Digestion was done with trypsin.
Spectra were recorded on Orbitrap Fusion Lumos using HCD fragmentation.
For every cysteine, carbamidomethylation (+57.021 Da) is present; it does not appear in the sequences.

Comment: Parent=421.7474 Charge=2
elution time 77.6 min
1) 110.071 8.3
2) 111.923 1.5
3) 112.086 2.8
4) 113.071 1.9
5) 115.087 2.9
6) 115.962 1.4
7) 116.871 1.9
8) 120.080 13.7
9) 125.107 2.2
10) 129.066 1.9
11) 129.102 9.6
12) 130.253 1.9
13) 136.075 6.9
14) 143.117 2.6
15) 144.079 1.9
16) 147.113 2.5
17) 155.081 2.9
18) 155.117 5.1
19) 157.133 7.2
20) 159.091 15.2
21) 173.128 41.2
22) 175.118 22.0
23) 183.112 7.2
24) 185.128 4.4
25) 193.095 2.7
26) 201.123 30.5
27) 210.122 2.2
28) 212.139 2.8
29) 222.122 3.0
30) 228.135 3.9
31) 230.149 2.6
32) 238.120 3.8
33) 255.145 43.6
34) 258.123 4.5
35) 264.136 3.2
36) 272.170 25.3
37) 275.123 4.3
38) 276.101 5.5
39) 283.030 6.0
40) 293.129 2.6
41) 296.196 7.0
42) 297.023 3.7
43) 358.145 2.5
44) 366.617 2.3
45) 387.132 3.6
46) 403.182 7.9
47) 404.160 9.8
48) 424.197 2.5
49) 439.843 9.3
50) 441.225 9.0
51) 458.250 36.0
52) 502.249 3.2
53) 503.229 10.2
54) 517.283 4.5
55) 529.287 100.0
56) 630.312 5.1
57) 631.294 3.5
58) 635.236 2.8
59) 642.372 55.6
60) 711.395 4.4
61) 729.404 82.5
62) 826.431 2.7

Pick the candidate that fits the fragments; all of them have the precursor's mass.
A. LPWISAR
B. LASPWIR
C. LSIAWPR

(C)
The matched b and y ions number 2 for A, 3 for B and 7 for C.

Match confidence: 99%
Peak labels:
| m/z | ion |
|---|---|
| 175.118 | y1 |
| 272.170 | y2 |
| 458.250 | y3 |
| 529.287 | y4 |
| 642.372 | y5 |
| 729.404 | y6 |
| 201.123 | b2 |
| 255.145 | y2-NH3 |
| 441.225 | y3-NH3 |
| 711.395 | y6-H2O |
| 183.112 | b2-H2O |
| 296.196 | b3-H2O |
| 173.128 | a2 |
| 157.133 | int(IA-CO) |
| 185.128 | int(IA) |
| 258.123 | int(AW) |
| 112.086 | Imm-R-NH3 |
| 159.091 | Imm-W |